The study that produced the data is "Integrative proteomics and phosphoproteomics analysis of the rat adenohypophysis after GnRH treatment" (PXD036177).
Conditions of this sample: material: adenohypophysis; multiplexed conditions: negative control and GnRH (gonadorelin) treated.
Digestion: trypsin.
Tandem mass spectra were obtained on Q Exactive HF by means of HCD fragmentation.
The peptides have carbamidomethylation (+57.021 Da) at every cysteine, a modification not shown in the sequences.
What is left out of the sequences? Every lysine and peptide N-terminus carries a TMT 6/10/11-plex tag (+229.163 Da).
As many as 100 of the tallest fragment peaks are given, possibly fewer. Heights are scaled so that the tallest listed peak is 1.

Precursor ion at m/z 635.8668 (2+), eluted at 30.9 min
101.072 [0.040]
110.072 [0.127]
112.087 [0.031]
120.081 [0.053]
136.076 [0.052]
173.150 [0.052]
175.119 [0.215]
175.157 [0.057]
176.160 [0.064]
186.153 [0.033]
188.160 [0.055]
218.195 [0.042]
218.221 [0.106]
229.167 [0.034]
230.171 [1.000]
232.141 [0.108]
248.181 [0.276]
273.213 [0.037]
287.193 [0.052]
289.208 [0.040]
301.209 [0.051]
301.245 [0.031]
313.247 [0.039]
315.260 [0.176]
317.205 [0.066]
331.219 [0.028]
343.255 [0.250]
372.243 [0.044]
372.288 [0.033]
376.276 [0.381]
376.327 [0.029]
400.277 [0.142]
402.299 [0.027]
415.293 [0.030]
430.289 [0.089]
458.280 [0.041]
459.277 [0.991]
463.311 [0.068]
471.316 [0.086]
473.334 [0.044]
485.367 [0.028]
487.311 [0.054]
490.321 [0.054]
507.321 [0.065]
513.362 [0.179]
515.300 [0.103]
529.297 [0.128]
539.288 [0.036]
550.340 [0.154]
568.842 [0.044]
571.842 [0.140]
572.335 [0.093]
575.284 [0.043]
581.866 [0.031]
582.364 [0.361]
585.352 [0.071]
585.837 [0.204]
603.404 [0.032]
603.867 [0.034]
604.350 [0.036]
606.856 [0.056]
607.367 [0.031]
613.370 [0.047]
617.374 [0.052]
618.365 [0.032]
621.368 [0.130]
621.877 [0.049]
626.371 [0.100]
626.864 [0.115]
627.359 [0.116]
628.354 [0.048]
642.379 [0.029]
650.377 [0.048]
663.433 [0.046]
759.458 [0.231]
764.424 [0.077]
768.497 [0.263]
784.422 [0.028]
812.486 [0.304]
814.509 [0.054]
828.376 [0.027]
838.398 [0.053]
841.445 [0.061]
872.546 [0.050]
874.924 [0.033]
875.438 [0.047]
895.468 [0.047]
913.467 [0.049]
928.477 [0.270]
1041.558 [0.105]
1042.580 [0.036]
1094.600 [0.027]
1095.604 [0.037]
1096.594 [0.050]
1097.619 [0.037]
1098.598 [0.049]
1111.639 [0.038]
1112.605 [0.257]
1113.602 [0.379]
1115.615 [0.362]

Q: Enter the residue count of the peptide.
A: 7 residues long.

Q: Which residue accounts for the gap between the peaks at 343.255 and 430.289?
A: Gap: 87.034 | Match: serine (S) | Residue mass: 87.032

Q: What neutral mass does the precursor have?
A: Taking the proton mass 1.00728 off the m/z and then multiplying by 2 gives 1269.719 Da.

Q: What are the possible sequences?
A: ISGYNMK
Conf.: confident, 99%

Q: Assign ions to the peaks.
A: 230.17 [whole tag], 376.28 [y1], 928.48 [y6], 343.26 [b1], 315.26 [a1], 621.37 [y3], 627.36 [precursor-NH3^2+], 626.86 [precursor-H2O^2+], 430.29 [b2], 764.42 [b5], 507.32 [y2], 841.45 [y5], 487.31 [b3], 136.08 [Y immonium], 650.38 [b4], 895.47 [b6], 784.42 [y4], 402.30 [a2]

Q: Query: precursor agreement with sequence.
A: The deviation from the calculated m/z of 635.8651 is +2.6 ppm.

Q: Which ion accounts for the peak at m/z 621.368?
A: Assignment for m/z 621.368: y3, i.e. the last 3 residues (NMK), charge 1+.

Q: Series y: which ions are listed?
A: y1, y2, y3, y4, y5 and y6.